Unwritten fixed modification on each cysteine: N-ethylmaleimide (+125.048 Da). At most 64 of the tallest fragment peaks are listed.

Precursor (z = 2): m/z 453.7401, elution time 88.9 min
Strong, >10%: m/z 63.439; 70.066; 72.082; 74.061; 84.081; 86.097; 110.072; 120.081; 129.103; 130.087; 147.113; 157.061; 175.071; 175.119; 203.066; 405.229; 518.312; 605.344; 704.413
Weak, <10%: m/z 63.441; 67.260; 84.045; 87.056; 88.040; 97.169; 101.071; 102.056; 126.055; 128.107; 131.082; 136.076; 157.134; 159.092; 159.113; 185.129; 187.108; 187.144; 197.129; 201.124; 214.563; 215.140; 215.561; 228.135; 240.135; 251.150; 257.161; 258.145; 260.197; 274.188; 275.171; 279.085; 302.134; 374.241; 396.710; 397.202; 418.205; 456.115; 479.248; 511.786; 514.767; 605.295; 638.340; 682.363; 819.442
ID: SDVSLMVR [99%]
Mods: none; Molecular formula: C37H67N11O13S; Monoisotopic mass: 905.4641 Da; Precursor error: +1.8 ppm; Share of listed intensity explained: 54%; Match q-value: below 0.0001; Protein's organism: Drosophila melanogaster; Measured neutral mass: 905.466 Da; Residues the ladder does not order: none
Matched peaks: {"72.082": "immonium V", "86.097": "immonium L/I", "88.040": "immonium D", "159.113": "internal VS-CO", "175.071": "a2", "175.119": "y1", "187.108": "internal VS", "201.124": "internal SL", "203.066": "b2", "251.150": "y4-NH3^2", "257.161": "y2-NH3", "274.188": "y2", "302.134": "b3", "405.229": "y3", "518.312": "y4", "605.344": "y5", "704.413": "y6", "819.442": "y7"}

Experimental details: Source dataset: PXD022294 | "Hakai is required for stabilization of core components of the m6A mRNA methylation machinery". The sample analysed here came from Drosophila melanogaster. Conditions of this sample: strain: S2R+; material: cells; genotype: control knockdown (lacZ dsRNA). Peptides were produced with trypsin as the protease. For these measurements the instrument was Q Exactive Plus and fragmentation was done by HCD.